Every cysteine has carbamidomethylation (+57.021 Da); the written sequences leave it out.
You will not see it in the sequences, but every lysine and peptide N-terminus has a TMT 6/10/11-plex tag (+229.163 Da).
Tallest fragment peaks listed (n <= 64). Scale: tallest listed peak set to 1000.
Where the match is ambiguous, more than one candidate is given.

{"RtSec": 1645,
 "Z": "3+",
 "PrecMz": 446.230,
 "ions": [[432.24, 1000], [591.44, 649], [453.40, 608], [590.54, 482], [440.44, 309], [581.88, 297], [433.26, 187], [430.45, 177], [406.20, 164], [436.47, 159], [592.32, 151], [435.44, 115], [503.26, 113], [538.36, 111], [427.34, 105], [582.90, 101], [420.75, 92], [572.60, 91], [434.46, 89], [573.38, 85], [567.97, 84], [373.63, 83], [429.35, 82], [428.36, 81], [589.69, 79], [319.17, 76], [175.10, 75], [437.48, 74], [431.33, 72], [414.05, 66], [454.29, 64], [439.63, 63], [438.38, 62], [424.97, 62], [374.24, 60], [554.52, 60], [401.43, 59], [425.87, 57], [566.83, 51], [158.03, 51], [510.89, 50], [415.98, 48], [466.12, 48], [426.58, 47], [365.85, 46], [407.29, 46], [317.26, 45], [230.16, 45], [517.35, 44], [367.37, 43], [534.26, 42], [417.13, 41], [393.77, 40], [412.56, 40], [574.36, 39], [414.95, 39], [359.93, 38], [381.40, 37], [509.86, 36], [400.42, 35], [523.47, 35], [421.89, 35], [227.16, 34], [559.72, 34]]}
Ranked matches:
#1 SDASRGQSGSR (secure, 99%)
Mods: only the fixed ones; Molecular formula: C48[13C]4H90N19[15N]O21; Calculated mass: 1335.6694 Da; Bond coverage: 9 of 10; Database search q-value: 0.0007; Protein match: Filaggrin (FLG, P20930); Precursor neutral mass: 1335.668 Da; Order not shown by the fragments: S4-R5
Peak annotations: 432.24 b2+ | 591.44 y6+ | 453.40 y9++ | 440.44 precursor-H2O+++ | 581.88 b10++ | 433.26 b2+ iso1 | 406.20 y4+ | 592.32 y6+ iso1 | 503.26 b3+ | 538.36 b9++ | 373.63 b5++ | 319.17 y3+ | 175.10 y1+ | 407.29 y4+ iso1 | 317.26 b1+ | 534.26 y5+

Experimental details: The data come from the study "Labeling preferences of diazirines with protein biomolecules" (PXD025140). The analysed material came from Homo sapiens. The study evaluates how alkyl and aryl diazirine photoaffinity probes label amino acids, single proteins and the whole cell proteome. Neuroblastoma cells were treated with a panel of diazirine probes, irradiated, and labelled proteins were click-tagged with biotin, enriched and quantified by TMT multiplexing. Sample conditions: strain: SK-N-SH; material: cells; extract: streptavidin enrichment of probe-labelled proteins, tryptic peptides; fraction: fraction 1. The digestion used trypsin. Fragmentation: CID; instrument: Orbitrap Fusion. Fragments were measured at unit resolution, so match them within 0.5 m/z.